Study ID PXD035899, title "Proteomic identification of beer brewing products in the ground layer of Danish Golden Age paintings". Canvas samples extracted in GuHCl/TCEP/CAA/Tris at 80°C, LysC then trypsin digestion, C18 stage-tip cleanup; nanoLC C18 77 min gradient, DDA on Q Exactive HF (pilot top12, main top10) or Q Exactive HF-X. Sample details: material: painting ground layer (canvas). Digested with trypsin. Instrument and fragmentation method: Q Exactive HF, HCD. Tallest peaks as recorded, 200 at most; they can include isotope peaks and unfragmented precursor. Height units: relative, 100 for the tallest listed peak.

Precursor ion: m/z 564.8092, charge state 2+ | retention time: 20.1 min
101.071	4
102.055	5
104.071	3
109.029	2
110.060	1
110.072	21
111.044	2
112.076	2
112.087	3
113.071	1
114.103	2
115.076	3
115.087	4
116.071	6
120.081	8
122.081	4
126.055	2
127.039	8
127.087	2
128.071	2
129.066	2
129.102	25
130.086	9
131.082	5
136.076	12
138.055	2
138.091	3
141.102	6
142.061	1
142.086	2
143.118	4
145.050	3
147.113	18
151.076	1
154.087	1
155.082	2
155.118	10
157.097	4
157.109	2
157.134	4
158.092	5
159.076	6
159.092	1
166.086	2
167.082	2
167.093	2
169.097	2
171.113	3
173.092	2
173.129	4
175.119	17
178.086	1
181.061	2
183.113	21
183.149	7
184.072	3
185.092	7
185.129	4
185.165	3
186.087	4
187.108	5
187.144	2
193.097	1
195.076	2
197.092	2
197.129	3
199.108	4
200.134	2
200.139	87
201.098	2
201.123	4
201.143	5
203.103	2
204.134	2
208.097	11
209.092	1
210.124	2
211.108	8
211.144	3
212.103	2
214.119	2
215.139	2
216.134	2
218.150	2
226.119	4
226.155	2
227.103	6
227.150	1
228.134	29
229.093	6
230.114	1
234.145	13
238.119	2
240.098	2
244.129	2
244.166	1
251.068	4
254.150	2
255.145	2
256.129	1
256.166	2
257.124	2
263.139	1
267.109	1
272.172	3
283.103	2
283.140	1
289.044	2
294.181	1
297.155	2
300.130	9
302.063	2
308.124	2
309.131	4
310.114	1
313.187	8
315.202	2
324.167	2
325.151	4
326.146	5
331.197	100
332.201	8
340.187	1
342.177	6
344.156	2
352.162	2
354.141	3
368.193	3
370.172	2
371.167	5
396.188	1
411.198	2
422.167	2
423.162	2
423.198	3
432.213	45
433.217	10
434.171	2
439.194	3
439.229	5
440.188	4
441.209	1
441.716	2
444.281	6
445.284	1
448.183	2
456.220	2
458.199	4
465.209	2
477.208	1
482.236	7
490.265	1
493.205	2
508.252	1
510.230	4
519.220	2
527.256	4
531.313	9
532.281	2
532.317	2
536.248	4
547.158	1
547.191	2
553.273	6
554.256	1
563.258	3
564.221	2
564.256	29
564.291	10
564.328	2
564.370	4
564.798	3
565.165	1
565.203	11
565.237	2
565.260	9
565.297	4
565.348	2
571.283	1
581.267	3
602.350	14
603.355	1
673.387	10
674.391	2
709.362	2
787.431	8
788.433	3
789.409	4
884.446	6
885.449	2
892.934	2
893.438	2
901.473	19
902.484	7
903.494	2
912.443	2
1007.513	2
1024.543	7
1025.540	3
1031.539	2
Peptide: NLNNAASIPSK
Estimated confidence: 99%
Could also be: n/a
PTMs: none; Molecular formula: C47H81N15O17; Calculated mass: 1127.5935 Da; Error: +9.2 ppm; Intensity explained: 51%; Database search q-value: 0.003; Protein: Non-specific lipid-transfer protein 1 (LTP1, P07597); Protein's organism: Hordeum vulgare; Measured neutral mass: 1127.604 Da; Peptide ends: one end was not made by the enzyme
Explained peaks:
y1-18 129.102
y1-17 130.086
int AS-28 131.082
y1 147.113
int PS-28 157.097
int NA-28 158.092
int AS 159.076
int PS-18 167.082
int SI-28 173.129
int SI-18 183.113
int IP-28 183.149
int PS 185.092
int NA 186.087
a2 200.139
int NN-28 201.098
int SI 201.123
a2 13C 201.143
b2-18 210.124
b2-17 211.108
int IP 211.144
int AAS-18 212.103
y2-18 216.134
b2 228.134
int NN 229.093
int AAS 230.114
y2 234.145
int NAA 257.124
int NNA 300.130
y3-18 313.187
b3-18 324.167
b3-17 325.151
y3 331.197
y3 13C 332.201
b3 342.177
int NAAS 344.156
int NNAA 371.167
b4-17 439.194
y4 444.281
y4 13C 445.284
b4 456.220
b5-17 510.230
b5 527.256
y5 531.313
y5 13C 532.317
b6-17 581.267
y6 602.350
y6 13C 603.355
y7 673.387
y7 13C 674.391
y8 787.431
y8 13C 788.433
y9-17 884.446
y9-17 13C 885.449
y9 901.473
y9 13C 902.484
y9 13C2 903.494